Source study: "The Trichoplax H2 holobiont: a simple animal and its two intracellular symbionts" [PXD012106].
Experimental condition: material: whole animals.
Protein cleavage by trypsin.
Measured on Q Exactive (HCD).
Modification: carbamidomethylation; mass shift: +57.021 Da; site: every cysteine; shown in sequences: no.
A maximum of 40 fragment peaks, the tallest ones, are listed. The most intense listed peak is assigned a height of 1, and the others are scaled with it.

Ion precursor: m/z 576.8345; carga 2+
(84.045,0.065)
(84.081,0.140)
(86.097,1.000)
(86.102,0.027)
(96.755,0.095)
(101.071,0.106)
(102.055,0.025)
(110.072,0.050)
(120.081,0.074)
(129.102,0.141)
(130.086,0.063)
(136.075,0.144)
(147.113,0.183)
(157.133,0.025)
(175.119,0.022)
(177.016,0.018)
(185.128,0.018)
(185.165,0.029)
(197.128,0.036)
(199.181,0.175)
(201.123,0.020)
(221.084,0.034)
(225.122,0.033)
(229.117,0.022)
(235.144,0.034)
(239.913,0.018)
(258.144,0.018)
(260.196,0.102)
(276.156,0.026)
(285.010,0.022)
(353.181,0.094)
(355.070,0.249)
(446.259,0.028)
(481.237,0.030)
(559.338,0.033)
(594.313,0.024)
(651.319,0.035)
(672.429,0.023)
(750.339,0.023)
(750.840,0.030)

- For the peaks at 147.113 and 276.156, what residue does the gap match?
  Subtraction gives 129.043, which matches the residue mass of glutamate (E) (129.043).

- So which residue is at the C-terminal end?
  K (lysine).

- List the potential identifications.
  [Gln->pyro-Glu]-QLQQLLAVEK (very strong)

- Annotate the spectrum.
  - 84.05: a1
- 84.08: K-NH3 immonium
- 86.10: L/I immonium
- 101.07: Q immonium
- 102.06: E immonium
- 129.10: y1-H2O
- 130.09: y1-NH3
- 147.11: y1
- 157.13: int LA-CO
- 185.13: int LA
- 197.13: a2
- 201.12: int VE-CO
- 225.12: b2
- 229.12: int VE
- 258.14: y2-H2O
- 276.16: y2
- 353.18: b3
- 446.26: y4
- 481.24: b4
- 559.34: y5
- 594.31: b5
- 672.43: y6

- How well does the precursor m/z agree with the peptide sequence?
  The expected m/z is 576.8348, making the error -0.5 ppm.

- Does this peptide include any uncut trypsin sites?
  None.

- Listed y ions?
  y1, y2, y4, y5 and y6.

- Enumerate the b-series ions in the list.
  b2, b3, b4 and b5.